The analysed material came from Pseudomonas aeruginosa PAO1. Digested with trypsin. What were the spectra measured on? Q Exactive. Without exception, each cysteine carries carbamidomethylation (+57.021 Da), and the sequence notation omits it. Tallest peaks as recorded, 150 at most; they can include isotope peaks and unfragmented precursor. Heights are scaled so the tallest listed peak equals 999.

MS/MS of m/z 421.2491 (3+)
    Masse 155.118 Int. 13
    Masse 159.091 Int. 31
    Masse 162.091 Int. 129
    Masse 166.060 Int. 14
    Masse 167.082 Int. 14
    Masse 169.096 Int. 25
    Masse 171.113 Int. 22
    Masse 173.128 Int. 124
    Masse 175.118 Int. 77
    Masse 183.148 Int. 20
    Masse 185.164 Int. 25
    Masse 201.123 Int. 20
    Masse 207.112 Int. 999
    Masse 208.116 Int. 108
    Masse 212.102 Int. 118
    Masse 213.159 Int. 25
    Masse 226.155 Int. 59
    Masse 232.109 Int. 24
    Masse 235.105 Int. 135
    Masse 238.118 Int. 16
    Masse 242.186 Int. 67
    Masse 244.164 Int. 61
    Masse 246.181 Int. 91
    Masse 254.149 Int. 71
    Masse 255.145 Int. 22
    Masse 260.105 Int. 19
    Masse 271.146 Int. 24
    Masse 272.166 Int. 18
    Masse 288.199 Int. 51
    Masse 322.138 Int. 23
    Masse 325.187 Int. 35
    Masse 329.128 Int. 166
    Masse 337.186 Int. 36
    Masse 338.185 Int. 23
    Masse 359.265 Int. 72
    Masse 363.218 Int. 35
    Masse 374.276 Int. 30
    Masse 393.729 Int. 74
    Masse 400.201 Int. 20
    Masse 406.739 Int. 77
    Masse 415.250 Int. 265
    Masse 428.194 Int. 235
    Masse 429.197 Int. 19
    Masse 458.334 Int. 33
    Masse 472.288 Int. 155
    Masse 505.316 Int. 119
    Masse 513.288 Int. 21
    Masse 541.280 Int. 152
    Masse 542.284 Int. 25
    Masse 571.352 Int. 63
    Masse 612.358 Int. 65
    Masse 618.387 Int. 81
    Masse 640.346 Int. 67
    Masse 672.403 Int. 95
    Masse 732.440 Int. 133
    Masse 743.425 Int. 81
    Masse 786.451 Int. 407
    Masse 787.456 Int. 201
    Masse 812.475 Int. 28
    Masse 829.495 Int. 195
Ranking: {"SFLKPACVIVK": 0.99}
Precursor mass error: -0.7 ppm
Share of listed intensity explained: 60%
Cleavages seen: 5 of 10
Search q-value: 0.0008
Taxon: Pseudomonas aeruginosa
Observed mass: 1260.725 Da
Fragment ions:
  169.096 internal PA
  185.164 internal VI-CO
  207.112 a2
  208.116 a2 isotope
  213.159 internal VI
  226.155 internal KP
  232.109 internal CV-CO
  235.105 b2
  242.186 internal LK
  246.181 y2
  260.105 internal CV
  329.128 internal PAC
  359.265 y3
  393.729 y7++
  415.250 p-H2O+++
  428.194 internal PACV
  429.197 internal PACV isotope
  458.334 y4
  541.280 internal PACVI
  542.284 internal PACVI isotope
  640.346 internal PACVIV
  786.451 y7
  787.456 y7 isotope